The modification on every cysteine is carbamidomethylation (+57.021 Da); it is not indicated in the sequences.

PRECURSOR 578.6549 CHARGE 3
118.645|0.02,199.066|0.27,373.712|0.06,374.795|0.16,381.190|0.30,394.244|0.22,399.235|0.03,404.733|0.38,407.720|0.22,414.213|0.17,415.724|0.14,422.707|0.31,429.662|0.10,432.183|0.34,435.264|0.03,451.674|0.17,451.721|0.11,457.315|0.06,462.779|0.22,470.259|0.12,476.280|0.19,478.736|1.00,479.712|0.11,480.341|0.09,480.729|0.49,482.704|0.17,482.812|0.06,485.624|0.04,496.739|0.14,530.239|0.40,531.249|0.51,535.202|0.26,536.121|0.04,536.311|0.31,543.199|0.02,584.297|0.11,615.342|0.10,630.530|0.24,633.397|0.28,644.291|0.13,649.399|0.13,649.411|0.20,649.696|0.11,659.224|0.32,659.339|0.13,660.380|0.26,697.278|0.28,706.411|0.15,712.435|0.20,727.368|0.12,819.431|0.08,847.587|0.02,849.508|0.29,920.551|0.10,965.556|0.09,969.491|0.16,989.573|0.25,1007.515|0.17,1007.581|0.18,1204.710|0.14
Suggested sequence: MVTGAAPVSATVLTFLR
Confidence in the match: 0.85
Error: -6.7 ppm
Explained intensity: 17%
Observed mass: 1732.943 Da
What each peak is:
435.264,y3
531.249,b6
536.311,y4
649.399,y5
727.368,b8
849.508,y7
920.551,y8
989.573,y9-H2O
1007.581,y9

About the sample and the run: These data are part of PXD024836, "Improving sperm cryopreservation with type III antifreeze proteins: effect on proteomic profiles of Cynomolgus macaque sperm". Sample conditions: organism: Macaca fascicularis; material: sperm. The sample was digested using trypsin. Spectra were acquired on timsTOF Pro.